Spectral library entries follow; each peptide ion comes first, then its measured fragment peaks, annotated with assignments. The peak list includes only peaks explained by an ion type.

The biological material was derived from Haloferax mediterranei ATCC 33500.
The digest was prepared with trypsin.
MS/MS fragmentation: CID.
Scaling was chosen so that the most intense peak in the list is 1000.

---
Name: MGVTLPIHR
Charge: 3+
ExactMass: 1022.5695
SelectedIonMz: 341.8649
moz: [70.0641, 72.0802, 74.0587, 86.0957, 104.0518, 129.1038, 157.0962, 175.1189, 240.1336, 258.1464, 261.6614, 312.1733, 318.2012, 368.7292, 418.2617, 425.2618, 446.7710, 522.3129, 736.4476]
intensity: [453, 372, 80, 350, 1000, 270, 108, 221, 295, 155, 265, 138, 200, 110, 186, 146, 234, 583, 153]
ion: ["immonium P", "immonium V", "immonium T", "immonium L/I", "immonium M", "int(GV-CO)", "int(GV)", "y1", "int(GVT-H2O)", "int(GVT)", "y4^2", "y2", "y5^2", "y6^2", "y7^2", "y3", "y8^2", "y4", "y6"]
Confidence: 99%

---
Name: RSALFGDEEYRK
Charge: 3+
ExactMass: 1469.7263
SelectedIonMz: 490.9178
moz: [86.0957, 120.0799, 136.0748, 147.1099, 315.1781, 362.6912, 428.2583, 448.7140, 466.2695, 484.9083, 522.2497, 575.3332, 595.3160, 632.3420, 747.3715, 839.3883]
intensity: [514, 1000, 124, 233, 154, 103, 572, 424, 145, 100, 107, 172, 107, 155, 207, 93]
ion: ["immonium L/I", "immonium F", "immonium Y", "y1", "b3", "y5^2", "b4", "y7^2", "y3", "p-H2O^3", "y8^2", "b5", "y4", "b6", "b7", "y6"]
Confidence: 99%

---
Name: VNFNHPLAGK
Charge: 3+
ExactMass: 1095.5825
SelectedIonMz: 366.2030
moz: [70.0645, 72.0801, 84.0799, 86.0959, 87.0555, 110.0717, 120.0811, 129.1025, 130.0864, 147.1107, 183.1495, 186.1191, 187.1075, 197.0914, 204.1345, 211.1442, 214.1156, 243.1539, 252.1075, 262.1155, 275.1729, 311.6853, 360.5251, 368.7058, 388.2603, 399.1739, 438.7289, 442.2445, 447.2373, 475.2287, 485.3058, 490.7493, 499.2633, 622.3623]
intensity: [43, 1000, 66, 19, 20, 107, 66, 35, 74, 43, 43, 15, 39, 24, 69, 41, 60, 15, 17, 51, 72, 36, 40, 32, 30, 17, 16, 245, 64, 15, 88, 143, 294, 47]
ion: ["immonium P", "immonium V", "immonium K-NH3", "immonium L/I", "immonium N", "immonium H", "immonium F", "y1-H2O", "y1-NH3", "y1", "int(PL-CO)", "y4-NH3^2", "y2-NH3", "b2-NH3", "y2", "int(PL)", "b2", "y5^2", "int(NH)", "int(NF)", "y3", "y6^2", "p-NH3^3", "y7^2", "y4", "int(FNH)", "b8-NH3^2", "y8^2", "b8^2", "b4", "y5", "y9-NH3^2", "y9^2", "y6"]
Confidence: 99%